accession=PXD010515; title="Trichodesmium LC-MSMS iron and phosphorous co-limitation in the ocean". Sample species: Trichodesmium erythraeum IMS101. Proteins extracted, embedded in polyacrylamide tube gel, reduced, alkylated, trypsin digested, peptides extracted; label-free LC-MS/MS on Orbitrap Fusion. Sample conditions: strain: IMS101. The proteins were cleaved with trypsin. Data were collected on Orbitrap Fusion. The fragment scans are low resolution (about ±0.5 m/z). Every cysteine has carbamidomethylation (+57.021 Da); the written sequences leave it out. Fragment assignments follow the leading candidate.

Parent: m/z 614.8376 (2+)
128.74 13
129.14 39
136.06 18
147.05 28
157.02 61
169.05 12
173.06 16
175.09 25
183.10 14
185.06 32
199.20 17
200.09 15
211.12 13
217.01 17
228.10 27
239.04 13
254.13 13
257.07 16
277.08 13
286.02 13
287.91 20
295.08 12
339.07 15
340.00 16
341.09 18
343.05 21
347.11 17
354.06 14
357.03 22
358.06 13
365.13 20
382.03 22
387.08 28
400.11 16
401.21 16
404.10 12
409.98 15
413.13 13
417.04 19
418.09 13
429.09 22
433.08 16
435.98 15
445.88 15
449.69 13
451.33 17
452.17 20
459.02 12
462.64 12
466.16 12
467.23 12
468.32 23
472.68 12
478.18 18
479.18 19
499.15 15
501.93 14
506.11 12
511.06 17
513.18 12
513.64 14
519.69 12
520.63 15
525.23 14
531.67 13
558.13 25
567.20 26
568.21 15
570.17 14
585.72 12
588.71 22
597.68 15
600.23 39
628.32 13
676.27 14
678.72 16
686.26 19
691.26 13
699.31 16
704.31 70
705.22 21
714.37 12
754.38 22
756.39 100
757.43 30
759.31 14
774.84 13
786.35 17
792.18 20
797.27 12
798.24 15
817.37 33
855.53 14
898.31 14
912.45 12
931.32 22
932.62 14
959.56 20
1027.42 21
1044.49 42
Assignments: 147.05 is y1; 404.10 is y3; 567.20 is y4; 704.31 is y5; 817.37 is y6; 931.32 is y7; 1044.49 is y8; 185.06 is b2; 525.23 is b5; 129.14 is y1-18; 686.26 is y5-18; 1027.42 is y8-17; 157.02 is a2; 136.06 is imm(Y); 705.22 is y5 M+1
Suggested sequence: ALINLHYQEK
Match confidence: 99%
Other contenders: none close
Modifications: none | Intensity explained: 24% | Bond coverage: 7 of 9 | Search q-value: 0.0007 | Source protein: DUF1517 domain-containing protein (Tery_0575, Q118Q4) | Position in protein: 159-168 | Protein's organism: Trichodesmium erythraeum